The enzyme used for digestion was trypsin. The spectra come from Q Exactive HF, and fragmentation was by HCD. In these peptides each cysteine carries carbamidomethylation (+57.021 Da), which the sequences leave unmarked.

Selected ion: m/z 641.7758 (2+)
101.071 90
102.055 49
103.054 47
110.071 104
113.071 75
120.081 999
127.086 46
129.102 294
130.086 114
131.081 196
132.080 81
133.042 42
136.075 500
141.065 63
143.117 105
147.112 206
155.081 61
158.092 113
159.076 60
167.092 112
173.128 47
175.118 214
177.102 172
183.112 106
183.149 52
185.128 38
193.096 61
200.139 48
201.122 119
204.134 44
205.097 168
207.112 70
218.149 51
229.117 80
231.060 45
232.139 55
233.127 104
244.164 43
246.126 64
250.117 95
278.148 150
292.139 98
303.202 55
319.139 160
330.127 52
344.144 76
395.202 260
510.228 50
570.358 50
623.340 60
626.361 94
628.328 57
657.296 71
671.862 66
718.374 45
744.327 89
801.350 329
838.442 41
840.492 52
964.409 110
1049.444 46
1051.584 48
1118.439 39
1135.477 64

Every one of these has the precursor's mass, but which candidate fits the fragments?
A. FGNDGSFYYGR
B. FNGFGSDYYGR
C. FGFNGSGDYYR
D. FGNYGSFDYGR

Answer: D
Matches among the b and y ions: 7 for A, 6 for B, 3 for C and 11 for D.

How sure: 0.99
Assigned peaks: 120.081 is F immonium, 136.075 is Y immonium, 158.092 is y1-NH3, 175.118 is y1, 177.102 is a2, 205.097 is b2, 232.139 is y2, 319.139 is b3, 395.202 is y3, 510.228 is y4, 657.296 is y5, 744.327 is y6, 801.350 is y7, 964.409 is y8, 1118.439 is y10-NH3, 1135.477 is y10